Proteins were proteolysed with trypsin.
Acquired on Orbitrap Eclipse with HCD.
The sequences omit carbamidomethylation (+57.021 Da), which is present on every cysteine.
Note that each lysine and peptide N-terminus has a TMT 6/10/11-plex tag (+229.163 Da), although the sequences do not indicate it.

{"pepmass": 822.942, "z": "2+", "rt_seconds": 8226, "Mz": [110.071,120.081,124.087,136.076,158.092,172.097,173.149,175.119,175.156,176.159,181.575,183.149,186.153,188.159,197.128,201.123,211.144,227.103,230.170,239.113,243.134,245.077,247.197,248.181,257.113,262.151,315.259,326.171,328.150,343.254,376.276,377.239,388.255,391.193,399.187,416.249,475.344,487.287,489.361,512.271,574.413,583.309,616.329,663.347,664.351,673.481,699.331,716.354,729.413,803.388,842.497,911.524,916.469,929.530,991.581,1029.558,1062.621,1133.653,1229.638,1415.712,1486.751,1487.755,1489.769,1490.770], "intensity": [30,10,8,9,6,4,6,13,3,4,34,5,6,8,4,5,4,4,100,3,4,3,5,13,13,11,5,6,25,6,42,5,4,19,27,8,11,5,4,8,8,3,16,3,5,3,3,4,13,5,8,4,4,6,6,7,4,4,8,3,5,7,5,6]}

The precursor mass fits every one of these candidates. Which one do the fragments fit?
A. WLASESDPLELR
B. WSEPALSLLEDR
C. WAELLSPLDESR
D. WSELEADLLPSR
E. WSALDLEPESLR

Pick C, WAELLSPLDESR.

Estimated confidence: 99%
Annotation:
| m/z | ion |
|---|---|
| 158.09 | y1-NH3 |
| 175.12 | y1 |
| 230.17 | intact tag |
| 262.15 | y2 |
| 326.17 | internal-PLD |
| 388.26 | a1 |
| 391.19 | y3 |
| 416.25 | b1 |
| 487.29 | b2 |
| 616.33 | b3 |
| 699.33 | y6-NH3 |
| 716.35 | y6 |
| 729.41 | b4 |
| 803.39 | y7 |
| 842.50 | b5 |
| 911.52 | b6-H2O |
| 916.47 | y8 |
| 929.53 | b6 |
| 1029.56 | y9 |
| 1229.64 | y11 |